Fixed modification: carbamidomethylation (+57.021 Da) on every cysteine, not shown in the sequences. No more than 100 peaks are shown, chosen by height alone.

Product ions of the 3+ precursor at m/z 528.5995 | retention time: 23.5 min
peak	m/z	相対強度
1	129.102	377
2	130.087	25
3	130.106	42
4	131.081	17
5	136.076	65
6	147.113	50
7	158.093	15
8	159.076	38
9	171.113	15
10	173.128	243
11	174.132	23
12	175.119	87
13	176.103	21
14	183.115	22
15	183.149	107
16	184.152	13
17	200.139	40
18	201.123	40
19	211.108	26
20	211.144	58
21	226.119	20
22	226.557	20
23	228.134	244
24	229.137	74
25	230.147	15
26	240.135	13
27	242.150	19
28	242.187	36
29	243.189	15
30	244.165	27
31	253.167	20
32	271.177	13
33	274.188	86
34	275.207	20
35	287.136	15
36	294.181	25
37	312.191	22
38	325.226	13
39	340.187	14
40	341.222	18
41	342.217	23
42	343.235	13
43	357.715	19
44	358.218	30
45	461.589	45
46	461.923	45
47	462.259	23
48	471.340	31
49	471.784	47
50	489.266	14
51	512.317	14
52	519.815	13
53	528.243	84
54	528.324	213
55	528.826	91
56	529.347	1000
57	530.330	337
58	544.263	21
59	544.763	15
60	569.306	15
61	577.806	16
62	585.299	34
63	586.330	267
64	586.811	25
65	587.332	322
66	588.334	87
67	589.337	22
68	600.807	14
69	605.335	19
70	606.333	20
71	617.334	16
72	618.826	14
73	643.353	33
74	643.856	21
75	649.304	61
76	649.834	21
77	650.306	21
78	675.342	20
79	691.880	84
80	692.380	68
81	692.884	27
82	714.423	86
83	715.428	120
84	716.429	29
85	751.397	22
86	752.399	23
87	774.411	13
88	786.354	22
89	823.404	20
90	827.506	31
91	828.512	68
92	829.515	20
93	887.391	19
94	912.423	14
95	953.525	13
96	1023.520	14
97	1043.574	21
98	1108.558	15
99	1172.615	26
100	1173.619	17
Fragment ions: 175.12: y1, 649.30: y5, 786.35: y6, 887.39: y7, 544.26: y9^2+, 600.81: y10^2+, 159.08: b2, 287.14: b3, 158.09: y1-17, 585.30: y5-64, 823.40: y7-64, 1023.52: y9-64, 131.08: a2, 544.76: y9^2+ iso1, 650.31: y5 iso1
Top hit: TGQPLTVTHPEM[Oxidation]TR (confidence 90%)
Modified residues: oxidation on M12 | Formula: C66H110N20O23S | Calculated mass: 1582.7773 Da | Intensity explained: 7% | Bond coverage: 8 of 13 | Protein's organism: Fervidobacterium pennivorans | Stretches of unproven order: T1-G2, T6-V7, P10-T13

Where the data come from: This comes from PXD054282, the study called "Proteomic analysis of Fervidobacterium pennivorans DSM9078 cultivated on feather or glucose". The sample is from Fervidobacterium pennivorans DSM 9078. Digestion enzyme: trypsin. MS used: Orbitrap Exploris 480.